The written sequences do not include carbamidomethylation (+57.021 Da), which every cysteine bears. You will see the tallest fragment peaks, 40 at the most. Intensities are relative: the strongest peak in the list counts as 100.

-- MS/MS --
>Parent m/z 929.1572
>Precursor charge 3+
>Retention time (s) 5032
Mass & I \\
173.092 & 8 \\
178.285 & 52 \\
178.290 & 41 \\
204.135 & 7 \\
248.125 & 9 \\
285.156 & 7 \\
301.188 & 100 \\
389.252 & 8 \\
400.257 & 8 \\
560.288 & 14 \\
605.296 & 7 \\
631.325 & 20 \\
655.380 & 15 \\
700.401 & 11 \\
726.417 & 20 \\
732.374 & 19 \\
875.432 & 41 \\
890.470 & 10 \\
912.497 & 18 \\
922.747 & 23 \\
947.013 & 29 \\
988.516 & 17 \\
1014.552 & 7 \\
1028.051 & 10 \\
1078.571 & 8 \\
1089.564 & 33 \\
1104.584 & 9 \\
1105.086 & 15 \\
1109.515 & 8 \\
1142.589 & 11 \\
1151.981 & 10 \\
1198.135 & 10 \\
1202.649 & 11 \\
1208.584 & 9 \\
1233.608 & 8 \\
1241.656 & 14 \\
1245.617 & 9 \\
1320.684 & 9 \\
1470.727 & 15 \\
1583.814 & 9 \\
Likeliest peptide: VGQVTGLAWTEVGGDLLTIE(+14.02)TACVPGK (confidence 90%)
PTMs: methylation on E20 | From protein: Lon protease (lon, P0A9M0) | Taxon: Escherichia coli | Residues whose order the peaks leave open: V1-Q3, V4-L7, T10-E11, G13-D15, G26-K27
Matched peaks:
  173.092 int(TA)
  204.135 y2
  285.156 b3
  301.188 y3
  400.257 y4
  560.288 y5
  631.325 y6
  655.380 b7
  726.417 b8
  732.374 y7
  875.432 y8
  912.497 b9
  988.516 y9
  1089.564 y10
  1142.589 b11
  1202.649 y11
  1241.656 b12
  1470.727 b15
  1583.814 b16

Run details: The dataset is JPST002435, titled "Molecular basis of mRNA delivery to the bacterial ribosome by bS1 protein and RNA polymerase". The sample is from Escherichia coli. Recorded for this sample: fraction: peptide SEC fraction 6. Digestion was done with trypsin. MS2 spectra: HCD, acquired on Orbitrap Fusion Lumos.